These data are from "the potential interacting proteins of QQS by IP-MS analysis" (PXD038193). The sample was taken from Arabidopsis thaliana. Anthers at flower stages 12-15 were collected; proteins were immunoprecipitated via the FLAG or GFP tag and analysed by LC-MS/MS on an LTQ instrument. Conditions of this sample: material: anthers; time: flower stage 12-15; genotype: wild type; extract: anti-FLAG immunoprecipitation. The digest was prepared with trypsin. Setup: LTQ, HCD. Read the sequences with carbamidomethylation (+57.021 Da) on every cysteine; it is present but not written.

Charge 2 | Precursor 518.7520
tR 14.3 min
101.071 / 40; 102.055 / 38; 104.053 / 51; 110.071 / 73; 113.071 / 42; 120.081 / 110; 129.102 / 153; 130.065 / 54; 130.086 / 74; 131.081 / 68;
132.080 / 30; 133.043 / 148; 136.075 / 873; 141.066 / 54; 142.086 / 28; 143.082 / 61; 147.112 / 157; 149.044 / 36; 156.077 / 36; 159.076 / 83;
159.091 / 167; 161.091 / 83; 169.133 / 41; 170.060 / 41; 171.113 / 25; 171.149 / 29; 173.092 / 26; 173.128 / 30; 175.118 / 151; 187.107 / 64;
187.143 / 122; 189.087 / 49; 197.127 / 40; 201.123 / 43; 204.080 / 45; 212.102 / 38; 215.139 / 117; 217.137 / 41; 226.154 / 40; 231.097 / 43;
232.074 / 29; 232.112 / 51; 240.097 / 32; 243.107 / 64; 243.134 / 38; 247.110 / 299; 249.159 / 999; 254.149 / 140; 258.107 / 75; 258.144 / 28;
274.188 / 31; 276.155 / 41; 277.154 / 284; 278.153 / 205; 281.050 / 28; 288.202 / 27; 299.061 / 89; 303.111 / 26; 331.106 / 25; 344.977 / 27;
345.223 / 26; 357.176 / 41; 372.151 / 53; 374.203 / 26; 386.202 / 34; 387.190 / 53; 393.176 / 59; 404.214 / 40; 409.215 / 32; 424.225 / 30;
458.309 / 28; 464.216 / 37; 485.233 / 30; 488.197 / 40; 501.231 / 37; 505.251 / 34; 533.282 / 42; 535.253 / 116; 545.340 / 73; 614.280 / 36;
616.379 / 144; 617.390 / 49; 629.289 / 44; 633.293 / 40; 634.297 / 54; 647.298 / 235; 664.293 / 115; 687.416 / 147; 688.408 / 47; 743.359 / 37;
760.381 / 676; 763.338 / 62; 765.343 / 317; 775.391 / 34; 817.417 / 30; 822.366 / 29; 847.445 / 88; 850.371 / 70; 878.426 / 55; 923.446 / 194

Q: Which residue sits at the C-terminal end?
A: It is lysine (K).

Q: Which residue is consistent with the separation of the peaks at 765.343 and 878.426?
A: Between the peaks lies a gap of 113.083, matching leucine or isoleucine (L/I), for which the residue mass is 113.084.

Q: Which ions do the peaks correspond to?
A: y1 +K 147.112, y2 +M 278.153, y3 +D 393.176, y4 +A 464.216, y5 +A 535.253, y6 +E 664.293, y7 +T 765.343, y8 +I 878.426, b2 +GT 159.076, y1-H2O 129.102, y1-NH3 130.086, b2-H2O 141.066, b3-H2O 254.149, a2 131.081, immonium E 102.055, immonium M 104.053

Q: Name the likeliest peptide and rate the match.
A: GTITEAADMK
Confidence: confident